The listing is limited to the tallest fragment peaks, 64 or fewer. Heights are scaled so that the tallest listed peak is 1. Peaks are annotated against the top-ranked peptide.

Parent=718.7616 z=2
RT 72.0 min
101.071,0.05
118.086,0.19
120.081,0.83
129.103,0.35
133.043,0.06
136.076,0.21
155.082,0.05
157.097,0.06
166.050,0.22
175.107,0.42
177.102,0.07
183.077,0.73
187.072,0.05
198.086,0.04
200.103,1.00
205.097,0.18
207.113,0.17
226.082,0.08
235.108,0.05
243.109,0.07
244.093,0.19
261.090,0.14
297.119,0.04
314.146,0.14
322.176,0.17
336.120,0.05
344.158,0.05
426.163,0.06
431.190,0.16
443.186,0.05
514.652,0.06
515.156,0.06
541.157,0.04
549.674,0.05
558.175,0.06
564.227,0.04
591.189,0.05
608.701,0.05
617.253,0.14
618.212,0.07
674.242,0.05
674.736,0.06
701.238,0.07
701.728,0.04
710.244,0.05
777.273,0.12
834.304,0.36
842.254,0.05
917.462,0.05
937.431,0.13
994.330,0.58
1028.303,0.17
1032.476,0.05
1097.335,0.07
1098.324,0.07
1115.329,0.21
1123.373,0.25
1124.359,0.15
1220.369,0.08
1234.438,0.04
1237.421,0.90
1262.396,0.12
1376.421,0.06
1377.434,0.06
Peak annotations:
- 118.09: y1 +V
- 175.11: y2 +G
- 322.18: y3 +F
- 617.25: y6 +GE(na)S
- 777.27: y7 +C(cam)
- 834.30: y8 +G
- 994.33: y9 +C(cam)
- 1123.37: y10 +E
- 1237.42: y11 +N
- 200.10: b2 +AQ
- 314.15: b3 +N
- 443.19: b4 +E
- 1028.30: b9
- 1115.33: b10 +S
- 1262.40: b11 +F
- 157.10: y2-H2O
- 183.08: b2-NH3
- 297.12: b3-NH3
- 426.16: b4-NH3
- 1097.34: b10-H2O
- 1098.32: b10-NH3
- 710.24: parent-NH3 2+
- 177.10: int. FG-CO
- 205.10: int. FG
- 207.11: int. SF-CO
- 226.08: int. NE-H2O
- 235.11: int. SF
- 243.11: int. QN
- 244.09: int. NE
- 101.07: immonium Q
- 120.08: immonium F
- 133.04: immonium C(cam)
Possible identities:
- AQNEC(cam)GC(cam)GESFGV and a sodium ion in place of a proton (+21.982 Da), position not fixed by the fragments | probable
Protein's organism: Escherichia coli

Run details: The study covers Escherichia coli and Bacillus subtilis subsp. subtilis 6051-HGW. Digestion: trypsin. Tandem mass spectra were obtained on Q Exactive Plus by means of HCD fragmentation.